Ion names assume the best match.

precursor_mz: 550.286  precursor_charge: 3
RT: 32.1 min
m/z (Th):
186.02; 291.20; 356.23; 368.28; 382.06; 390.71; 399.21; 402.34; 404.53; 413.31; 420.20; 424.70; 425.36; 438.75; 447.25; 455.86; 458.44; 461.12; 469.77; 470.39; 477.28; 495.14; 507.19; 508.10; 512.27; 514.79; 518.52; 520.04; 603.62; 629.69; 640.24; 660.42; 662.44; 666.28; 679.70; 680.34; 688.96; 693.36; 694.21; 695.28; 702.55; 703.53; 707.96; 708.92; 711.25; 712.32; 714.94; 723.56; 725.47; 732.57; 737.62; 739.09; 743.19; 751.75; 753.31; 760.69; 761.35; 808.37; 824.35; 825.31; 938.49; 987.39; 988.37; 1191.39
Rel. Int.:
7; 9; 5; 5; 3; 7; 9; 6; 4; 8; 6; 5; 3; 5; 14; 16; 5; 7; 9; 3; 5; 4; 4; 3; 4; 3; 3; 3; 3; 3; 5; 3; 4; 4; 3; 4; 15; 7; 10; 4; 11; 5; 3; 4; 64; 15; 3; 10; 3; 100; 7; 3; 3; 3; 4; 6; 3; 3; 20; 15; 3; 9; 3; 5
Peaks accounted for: 186.02 -> b1 | 291.20 -> y3 | 413.31 -> b7^2 | 420.20 -> y4 | 469.77 -> b8^2 | 660.42 -> y11^2 | 662.44 -> b6 | 688.96 -> y12^2 | 694.21 -> y6-17 | 695.28 -> y6-17 13C | 711.25 -> y6 | 712.32 -> y6 13C | 723.56 -> y13-18^2 | 732.57 -> y13^2 | 751.75 -> b13^2 | 808.37 -> b7-17 | 824.35 -> y7 | 938.49 -> b8 | 987.39 -> y8 | 988.37 -> y8 13C
Leading candidate: (+57.02)-KSGKGFYIYQEGSK
Reliability: 80%
Next best: K(+57.02)SGKGFYIYQEGSK, probability 10%
These differ only in where the modification sits.
Protein match: Trifunctional enzyme subunit alpha, mitochondrial (Hadha, Q8BMS1) | Location: 631-644 | Protein's organism: Mus musculus

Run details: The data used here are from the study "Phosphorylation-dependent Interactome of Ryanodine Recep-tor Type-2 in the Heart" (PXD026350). This one is from Mus musculus. Sample conditions: material: heart ventricle lysate. Proteolysis was carried out with trypsin. Spectra were acquired by CID fragmentation; the instrument was LTQ Orbitrap Discovery. MS2 resolution: low (0.5 m/z tolerance).